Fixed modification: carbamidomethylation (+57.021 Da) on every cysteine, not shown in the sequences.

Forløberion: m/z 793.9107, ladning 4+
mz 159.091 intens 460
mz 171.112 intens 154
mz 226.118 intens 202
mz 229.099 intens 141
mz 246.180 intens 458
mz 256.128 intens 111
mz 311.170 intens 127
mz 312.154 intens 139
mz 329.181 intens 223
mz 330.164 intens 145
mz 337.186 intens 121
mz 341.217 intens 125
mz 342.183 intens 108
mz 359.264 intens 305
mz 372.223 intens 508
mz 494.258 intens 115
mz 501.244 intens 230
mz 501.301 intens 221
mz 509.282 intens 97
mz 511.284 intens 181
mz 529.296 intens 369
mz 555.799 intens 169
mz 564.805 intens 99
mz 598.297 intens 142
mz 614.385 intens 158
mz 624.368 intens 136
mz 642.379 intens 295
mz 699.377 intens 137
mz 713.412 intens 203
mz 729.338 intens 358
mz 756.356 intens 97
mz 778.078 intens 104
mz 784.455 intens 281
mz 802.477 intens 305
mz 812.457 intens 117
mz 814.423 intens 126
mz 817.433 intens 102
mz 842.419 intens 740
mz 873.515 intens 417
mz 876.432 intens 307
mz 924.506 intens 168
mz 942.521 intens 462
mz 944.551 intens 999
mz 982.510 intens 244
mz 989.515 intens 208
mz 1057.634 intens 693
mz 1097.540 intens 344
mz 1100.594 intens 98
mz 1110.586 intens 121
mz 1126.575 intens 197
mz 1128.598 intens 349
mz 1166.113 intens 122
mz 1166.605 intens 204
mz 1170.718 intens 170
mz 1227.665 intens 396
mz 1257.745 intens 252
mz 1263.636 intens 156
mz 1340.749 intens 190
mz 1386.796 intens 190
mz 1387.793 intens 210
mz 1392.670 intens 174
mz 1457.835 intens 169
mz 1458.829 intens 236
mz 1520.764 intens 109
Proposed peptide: KGWEPMLPTGISEIIKEHHLFGYHPQK
How sure: secure, 99%
Modifications: none | Intensity explained: 32% | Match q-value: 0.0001 | Observed mass: 3171.614 Da
Matched peaks: 842.419 -> b7, 372.223 -> y3, 159.091 -> imm(W), 729.338 -> b6, 1097.540 -> b10, 876.432 -> y7, 501.244 -> b4, 989.515 -> y8, 1126.575 -> y9, 1392.670 -> y11, 1263.636 -> y10, 330.164 -> int ISE, 598.297 -> b5, 312.154 -> int ISE-H2O, 814.423 -> a7, 1166.113 -> y20^2+, 256.128 -> int PTG, 1520.764 -> y12, 342.183 -> int PML, 817.433 -> y13^2+, 509.282 -> y4

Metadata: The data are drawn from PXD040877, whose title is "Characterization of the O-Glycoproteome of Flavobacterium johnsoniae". The sample was taken from Flavobacterium johnsoniae UW101. Sample conditions: strain: UW101; material: soluble fraction; extract: SDS-PAGE gel bands, trypsin digest. Digestion of the proteins employed trypsin. Measured on Orbitrap Fusion Lumos.